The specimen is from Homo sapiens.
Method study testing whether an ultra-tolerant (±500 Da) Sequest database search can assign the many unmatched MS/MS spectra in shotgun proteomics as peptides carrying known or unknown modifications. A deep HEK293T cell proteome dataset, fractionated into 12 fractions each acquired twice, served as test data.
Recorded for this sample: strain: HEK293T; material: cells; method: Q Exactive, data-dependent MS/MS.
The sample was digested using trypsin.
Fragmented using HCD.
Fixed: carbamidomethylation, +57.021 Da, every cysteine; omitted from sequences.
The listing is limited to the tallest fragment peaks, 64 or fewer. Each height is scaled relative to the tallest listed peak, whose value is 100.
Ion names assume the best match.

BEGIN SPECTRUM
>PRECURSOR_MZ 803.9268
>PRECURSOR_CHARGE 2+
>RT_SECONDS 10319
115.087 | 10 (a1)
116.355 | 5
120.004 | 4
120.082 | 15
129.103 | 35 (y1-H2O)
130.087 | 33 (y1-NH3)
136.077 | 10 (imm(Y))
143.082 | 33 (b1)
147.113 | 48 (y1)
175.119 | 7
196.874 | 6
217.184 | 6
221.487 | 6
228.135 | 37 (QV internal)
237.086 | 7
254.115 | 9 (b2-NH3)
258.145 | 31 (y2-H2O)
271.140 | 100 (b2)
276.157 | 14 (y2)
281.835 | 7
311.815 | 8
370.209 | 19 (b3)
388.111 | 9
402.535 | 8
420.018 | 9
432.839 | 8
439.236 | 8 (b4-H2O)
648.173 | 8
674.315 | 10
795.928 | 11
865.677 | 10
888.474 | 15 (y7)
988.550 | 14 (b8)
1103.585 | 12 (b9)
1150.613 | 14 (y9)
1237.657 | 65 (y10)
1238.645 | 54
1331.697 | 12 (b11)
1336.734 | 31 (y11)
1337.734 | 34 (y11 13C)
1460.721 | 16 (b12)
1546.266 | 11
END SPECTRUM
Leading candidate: [+43.0058]-VQVSYVIRDEVEK, very high, 99%
Precursor mass error: +1.7 ppm; Share of listed intensity explained: 74%; From protein: WD repeat-containing protein 48 (WDR48, Q8TAF3); Protein positions: 15-27; Protein's organism: Homo sapiens; Precursor neutral mass: 1605.839 Da